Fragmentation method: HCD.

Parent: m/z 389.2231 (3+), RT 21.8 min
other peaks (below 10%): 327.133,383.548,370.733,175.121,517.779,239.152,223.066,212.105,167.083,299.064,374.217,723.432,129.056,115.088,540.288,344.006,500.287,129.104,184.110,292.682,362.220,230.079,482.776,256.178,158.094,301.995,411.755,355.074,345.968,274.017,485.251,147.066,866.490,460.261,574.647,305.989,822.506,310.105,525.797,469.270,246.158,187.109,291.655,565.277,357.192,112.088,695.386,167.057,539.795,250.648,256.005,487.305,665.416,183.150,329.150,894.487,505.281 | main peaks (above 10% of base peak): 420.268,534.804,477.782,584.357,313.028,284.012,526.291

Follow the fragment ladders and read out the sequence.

The precursor m/z of 389.2231 at charge 3+ translates to a neutral mass of 1164.647 Da.

We read the y series from the C-terminus, starting from water plus a proton (19.018):
y1 175.121: +156.103 = R
y2 246.158: +71.037 = A
y3 374.217: +128.059 = Q
y4 487.305: +113.088 = L/I
y5 584.357: +97.052 = P
Going from the last y ion to the whole peptide (MH+): 581.30 = an unassigned stretch

b ladder, read from the N-terminal end, beginning with a proton (1.007):
b2 212.105: +211.098 = possibly N + P (order not shown)
b3 327.133: +115.028 = D

From b 327.133, y 584.357 and the neutral mass: 255.17 = possibly R + V (order not shown)

These steps get as far as {211.098}D{255.17}PLQAR, leaving the gaps open. I and L are not distinguished.

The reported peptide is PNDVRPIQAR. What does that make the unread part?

- PN: calculated 211.096, observed 211.098
- VR: calculated 255.170, observed 255.17
The whole peptide comes to 1164.636 Da, against 1164.647 measured.

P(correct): 0.99
Identified fragments: 112.088 -> R-NH3 immonium, 158.094 -> y1-NH3, 175.121 -> y1, 184.110 -> a2, 212.105 -> b2, 230.079 -> int ND, 246.158 -> y2, 256.178 -> int VR, 291.655 -> b5^2+, 292.682 -> y5^2+, 310.105 -> b3-NH3, 327.133 -> b3, 329.150 -> int NDV, 357.192 -> y3-NH3, 362.220 -> y6-NH3^2+, 370.733 -> y6^2+, 374.217 -> y3, 383.548 -> precursor-NH3^3+, 411.755 -> y7-NH3^2+, 420.268 -> y7^2+, 469.270 -> y8-NH3^2+, 477.782 -> y8^2+, 485.251 -> int NDVR, 487.305 -> y4, 525.797 -> y9-H2O^2+, 526.291 -> y9-NH3^2+, 534.804 -> y9^2+, 565.277 -> b5-NH3, 584.357 -> y5, 723.432 -> y6-NH3, 822.506 -> y7-NH3